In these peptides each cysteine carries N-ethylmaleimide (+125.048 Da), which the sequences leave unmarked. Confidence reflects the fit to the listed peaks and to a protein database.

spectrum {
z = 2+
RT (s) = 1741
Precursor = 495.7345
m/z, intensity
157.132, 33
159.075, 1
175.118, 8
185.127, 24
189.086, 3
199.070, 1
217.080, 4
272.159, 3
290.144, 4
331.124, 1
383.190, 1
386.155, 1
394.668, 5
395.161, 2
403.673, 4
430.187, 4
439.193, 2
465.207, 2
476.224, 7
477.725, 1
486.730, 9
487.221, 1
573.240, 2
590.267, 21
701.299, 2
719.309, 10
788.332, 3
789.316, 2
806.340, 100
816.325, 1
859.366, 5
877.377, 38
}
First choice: LASENWDR
Reliability: almost certain
Modifications: none
Theoretical neutral mass: 989.4567 Da
Mass error: -2.2 ppm
Backbone bonds with an ion: 7 of 7
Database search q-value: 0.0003
Matched peaks: a(2) = 157.132; int AS = 159.075; y(1) = 175.118; b(2) = 185.127; int SE-CO = 189.086; int SE-H2O = 199.070; int SE = 217.080; b(3) = 272.159; y(2) = 290.144; int SEN = 331.124; b(4)-H2O = 383.190; y(6)-H2O++ = 394.668; y(6)-NH3++ = 395.161; y(6)++ = 403.673; y(7)-H2O++ = 430.187; y(7)++ = 439.193; y(3) = 476.224; p-H2O++ = 486.730; p-NH3++ = 487.221; y(4)-NH3 = 573.240; y(4) = 590.267; y(5)-H2O = 701.299; y(5) = 719.309; y(6)-H2O = 788.332; y(6)-NH3 = 789.316; y(6) = 806.340; y(7)-H2O = 859.366; y(7) = 877.377

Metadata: The study covers Yarrowia lipolytica and Rhodotorula toruloides. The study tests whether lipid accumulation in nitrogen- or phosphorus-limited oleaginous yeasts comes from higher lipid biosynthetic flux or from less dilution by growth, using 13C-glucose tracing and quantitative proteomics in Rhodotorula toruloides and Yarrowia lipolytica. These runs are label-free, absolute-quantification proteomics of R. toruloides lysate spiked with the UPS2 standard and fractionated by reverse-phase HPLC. Experimental condition: strain: IFO0880; material: cells; method: label-free data-dependent acquisition, Orbitrap Fusion Lumos. The proteins had been digested by trypsin. Peptide fragmentation: HCD.